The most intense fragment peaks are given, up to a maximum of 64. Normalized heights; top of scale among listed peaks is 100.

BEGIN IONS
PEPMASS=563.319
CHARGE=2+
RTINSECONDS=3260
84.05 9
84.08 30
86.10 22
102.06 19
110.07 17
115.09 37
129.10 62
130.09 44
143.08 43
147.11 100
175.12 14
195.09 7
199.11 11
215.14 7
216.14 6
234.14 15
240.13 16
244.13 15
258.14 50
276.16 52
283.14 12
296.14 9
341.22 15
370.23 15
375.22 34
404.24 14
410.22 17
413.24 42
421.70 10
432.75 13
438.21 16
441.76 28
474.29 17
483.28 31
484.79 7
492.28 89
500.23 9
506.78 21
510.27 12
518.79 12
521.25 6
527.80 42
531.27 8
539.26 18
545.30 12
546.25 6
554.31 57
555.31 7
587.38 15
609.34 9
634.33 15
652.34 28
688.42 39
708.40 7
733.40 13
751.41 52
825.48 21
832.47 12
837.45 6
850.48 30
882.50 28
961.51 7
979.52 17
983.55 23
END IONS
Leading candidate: AATGHTIVVEK
Confidence: confident, 99%
Modifications: none | Monoisotopic mass: 1124.6190 Da | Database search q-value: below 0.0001 | Neutral mass: 1124.623 Da
Ion assignments: {"Imm-E-H2O": 84.05, "Imm-K-NH3": 84.08, "Imm-L/I": 86.10, "Imm-E": 102.06, "Imm-H": 110.07, "a2+": 115.09, "y1-H2O+": 129.10, "y1-NH3+": 130.09, "b2+": 143.08, "y1+": 147.11, "internal GH": 195.09, "internal TI": 215.14, "a3+": 216.14, "b3+": 244.13, "y2-H2O+": 258.14, "y2+": 276.16, "b4-H2O+": 283.14, "internal TGH": 296.14, "y3+": 375.22, "y7-H2O++": 404.24, "a5+": 410.22, "y7++": 413.24, "y8-H2O++": 432.75, "b5+": 438.21, "y8++": 441.76, "y4+": 474.29, "y9-H2O++": 483.28, "y9++": 492.28, "y10-H2O++": 518.79, "b6-H2O+": 521.25, "y10++": 527.80, "b6+": 539.26, "p-H2O++": 554.31, "y5+": 587.38, "b7-H2O+": 634.33, "b7+": 652.34, "y6+": 688.42, "b8-H2O+": 733.40, "b8+": 751.41, "y7+": 825.48, "b9-H2O+": 832.47, "b9+": 850.48, "y8+": 882.50, "b10-H2O+": 961.51, "b10+": 979.52, "y9+": 983.55}

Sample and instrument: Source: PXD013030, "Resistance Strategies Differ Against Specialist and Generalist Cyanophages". Proteins were subjected to digestion with trypsin. Spectra were recorded on Q Exactive using HCD fragmentation.